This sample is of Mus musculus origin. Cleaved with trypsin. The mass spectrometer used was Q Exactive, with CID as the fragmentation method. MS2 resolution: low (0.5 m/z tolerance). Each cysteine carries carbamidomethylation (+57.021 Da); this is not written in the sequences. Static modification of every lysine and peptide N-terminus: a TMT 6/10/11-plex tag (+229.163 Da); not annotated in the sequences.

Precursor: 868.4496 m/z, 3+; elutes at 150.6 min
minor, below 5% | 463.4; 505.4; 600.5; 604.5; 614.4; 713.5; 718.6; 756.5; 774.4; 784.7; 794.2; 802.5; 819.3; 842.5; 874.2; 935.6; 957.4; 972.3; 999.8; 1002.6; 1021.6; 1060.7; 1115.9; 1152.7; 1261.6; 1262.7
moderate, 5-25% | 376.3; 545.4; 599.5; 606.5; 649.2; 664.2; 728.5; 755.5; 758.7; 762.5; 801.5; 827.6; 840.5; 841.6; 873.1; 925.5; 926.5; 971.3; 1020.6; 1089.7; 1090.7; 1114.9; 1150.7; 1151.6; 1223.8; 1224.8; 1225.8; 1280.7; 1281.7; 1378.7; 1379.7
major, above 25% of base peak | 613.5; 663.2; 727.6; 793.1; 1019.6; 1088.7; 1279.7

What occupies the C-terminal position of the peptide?
It is lysine (K).

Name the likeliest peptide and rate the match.
NGGSPIIGYHVEMCPVGTEK (firm, 99%)

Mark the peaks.
376.3 y1, 505.4 y2, 606.5 y3, 762.5 y5, 1019.6 y7, 1150.7 y8, 1279.7 y9, 1378.7 y10, 758.7 y11++, 545.4 b4, 755.5 b6, 1088.7 b9, 1225.8 b10, 613.5 b10++, 663.2 b11++, 727.6 b12++, 793.1 b13++, 873.1 b14++, 971.3 b16++, 841.6 y6-H2O, 1002.6 y7-NH3, 1261.6 y9-H2O, 1060.7 a9, 756.5 b6 13C, 1020.6 y7 13C, 1089.7 b9 13C, 1151.6 y8 13C, 1280.7 y9 13C, 1379.7 y10 13C